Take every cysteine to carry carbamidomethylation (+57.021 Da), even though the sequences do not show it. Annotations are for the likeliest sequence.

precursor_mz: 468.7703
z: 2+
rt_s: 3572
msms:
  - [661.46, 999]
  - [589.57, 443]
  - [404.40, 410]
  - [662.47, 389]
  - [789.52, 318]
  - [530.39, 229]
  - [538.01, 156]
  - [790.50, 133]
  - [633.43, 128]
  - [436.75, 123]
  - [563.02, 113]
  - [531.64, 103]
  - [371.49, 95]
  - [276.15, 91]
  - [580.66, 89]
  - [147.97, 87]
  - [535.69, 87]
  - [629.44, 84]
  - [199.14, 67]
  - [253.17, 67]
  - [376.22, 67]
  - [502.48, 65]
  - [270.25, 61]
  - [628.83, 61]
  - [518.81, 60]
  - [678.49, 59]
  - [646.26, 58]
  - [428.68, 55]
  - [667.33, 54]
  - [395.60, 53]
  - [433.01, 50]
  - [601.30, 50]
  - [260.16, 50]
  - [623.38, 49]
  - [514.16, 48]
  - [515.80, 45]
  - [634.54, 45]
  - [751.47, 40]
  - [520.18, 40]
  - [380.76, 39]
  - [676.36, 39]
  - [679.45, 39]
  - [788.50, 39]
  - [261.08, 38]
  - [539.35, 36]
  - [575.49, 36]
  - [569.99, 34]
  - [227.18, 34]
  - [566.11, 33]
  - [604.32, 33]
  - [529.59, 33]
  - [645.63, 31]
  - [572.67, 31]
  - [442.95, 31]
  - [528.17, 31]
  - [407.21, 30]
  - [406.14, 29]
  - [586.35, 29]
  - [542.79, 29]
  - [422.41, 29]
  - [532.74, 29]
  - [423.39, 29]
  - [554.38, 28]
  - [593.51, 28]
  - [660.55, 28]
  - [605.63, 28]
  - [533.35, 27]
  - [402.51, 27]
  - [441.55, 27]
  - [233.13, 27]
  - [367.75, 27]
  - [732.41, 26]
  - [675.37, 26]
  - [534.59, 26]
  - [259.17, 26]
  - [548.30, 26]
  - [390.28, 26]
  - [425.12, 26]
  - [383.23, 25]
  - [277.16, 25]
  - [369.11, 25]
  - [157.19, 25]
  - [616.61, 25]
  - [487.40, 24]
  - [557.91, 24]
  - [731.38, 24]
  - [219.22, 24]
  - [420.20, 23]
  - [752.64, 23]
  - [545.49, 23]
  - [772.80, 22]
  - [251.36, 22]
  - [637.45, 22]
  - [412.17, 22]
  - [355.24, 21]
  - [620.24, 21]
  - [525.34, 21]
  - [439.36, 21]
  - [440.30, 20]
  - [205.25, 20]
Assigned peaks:
147.97 → y1 +E
276.15 → y2 +K
407.21 → y3 +M
554.38 → y4 +F
270.25 → b2 +IR
383.23 → b3 +L
530.39 → b4 +F
661.46 → b5 +M
789.52 → b6 +K
259.17 → y2-NH3
253.17 → b2-NH3
633.43 → a5
662.47 → b5 iso1
790.50 → b6 iso1
Peptide: IRLFMKE 0.99
Formula: C43H73N11O10S; Theoretical neutral mass: 935.5263 Da; Mass error: -0.2 ppm; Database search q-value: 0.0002; Taxon: Schizosaccharomyces pombe; Neutral mass: 935.526 Da; Order taken from the database: I1-R2

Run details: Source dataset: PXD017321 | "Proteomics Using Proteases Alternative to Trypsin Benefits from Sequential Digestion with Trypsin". The analysed material came from Schizosaccharomyces pombe OY26. Conditions of this sample: strain: oy26; material: whole cell lysate; extract: in-gel digest with GluC. Enzyme: Glu-C. Acquired on LTQ Orbitrap Elite with CID. The fragment scans are low resolution (about ±0.5 m/z).